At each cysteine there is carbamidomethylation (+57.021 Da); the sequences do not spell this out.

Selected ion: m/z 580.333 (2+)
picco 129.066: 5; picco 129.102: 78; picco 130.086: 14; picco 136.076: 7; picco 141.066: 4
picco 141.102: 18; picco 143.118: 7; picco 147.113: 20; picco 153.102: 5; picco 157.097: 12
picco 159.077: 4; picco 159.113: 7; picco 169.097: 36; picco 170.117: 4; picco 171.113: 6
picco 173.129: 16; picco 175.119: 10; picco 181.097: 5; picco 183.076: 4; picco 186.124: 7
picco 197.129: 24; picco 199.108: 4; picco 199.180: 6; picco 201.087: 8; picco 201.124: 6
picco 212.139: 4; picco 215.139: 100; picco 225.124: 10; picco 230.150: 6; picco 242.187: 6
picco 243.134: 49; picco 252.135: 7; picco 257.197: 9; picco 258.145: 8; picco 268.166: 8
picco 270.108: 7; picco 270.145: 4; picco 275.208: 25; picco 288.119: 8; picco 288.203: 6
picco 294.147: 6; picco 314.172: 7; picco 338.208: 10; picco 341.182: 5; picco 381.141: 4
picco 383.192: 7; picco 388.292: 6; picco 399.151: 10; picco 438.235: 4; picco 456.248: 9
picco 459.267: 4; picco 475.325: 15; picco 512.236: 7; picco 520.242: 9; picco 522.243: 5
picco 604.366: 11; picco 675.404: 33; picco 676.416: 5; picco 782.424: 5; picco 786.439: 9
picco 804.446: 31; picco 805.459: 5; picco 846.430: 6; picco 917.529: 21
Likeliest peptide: ELLEAESIKK, probability 0.99
Mods: none | Formula: C51H90N12O18 | Calculated mass: 1158.6496 Da | Matched intensity: 63% | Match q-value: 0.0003 | Organism: Treponema denticola | Precursor neutral mass: 1158.651 Da
Annotation: a2 (215.139) | y1-H2O (129.102) | b2 (243.134) | y6 (675.404) | y7 (804.446) | y2 (275.208) | y8 (917.529) | y1 (147.113) | int. SI-CO (173.129) | y4 (475.325) | y1-NH3 (130.086) | y5 (604.366) | b2-H2O (225.124) | y6 2+ (338.208) | y7-H2O (786.439) | y2-H2O (257.197) | int. EA (201.087) | int. AES (288.119) | int. LEA (314.172) | int. AES-H2O (270.108) | int. IK (242.187) | y3 (388.292) | int. SI (201.124) | y8 2+ (459.267) | int. EA-H2O (183.076)

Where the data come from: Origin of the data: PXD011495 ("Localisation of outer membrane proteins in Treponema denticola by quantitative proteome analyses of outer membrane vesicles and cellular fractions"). The sample was prepared from Treponema denticola ATCC 35405. Recorded for this sample: strain: ATCC 35405. Proteolytic enzyme: trypsin. Mass spectrometer Q Exactive, fragmentation HCD.